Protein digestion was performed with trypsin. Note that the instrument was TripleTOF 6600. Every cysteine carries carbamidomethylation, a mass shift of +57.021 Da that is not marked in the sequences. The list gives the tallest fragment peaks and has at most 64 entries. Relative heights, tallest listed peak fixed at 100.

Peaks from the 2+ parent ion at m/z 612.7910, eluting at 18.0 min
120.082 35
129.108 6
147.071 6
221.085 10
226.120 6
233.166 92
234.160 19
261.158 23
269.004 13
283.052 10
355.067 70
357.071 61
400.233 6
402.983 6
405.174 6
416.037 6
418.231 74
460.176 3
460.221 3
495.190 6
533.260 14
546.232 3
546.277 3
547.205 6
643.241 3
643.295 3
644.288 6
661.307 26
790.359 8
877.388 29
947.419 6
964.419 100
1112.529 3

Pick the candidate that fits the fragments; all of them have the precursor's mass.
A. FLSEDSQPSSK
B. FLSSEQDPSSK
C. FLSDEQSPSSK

B

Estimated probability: 0.99
Assignments:
imm. F: 120.082
a2: 233.166
b2: 261.158
y4: 418.231
y5: 533.260
y6-H2O: 643.295
y6-NH3: 644.288
y6: 661.307
y7: 790.359
y8: 877.388
y9: 964.419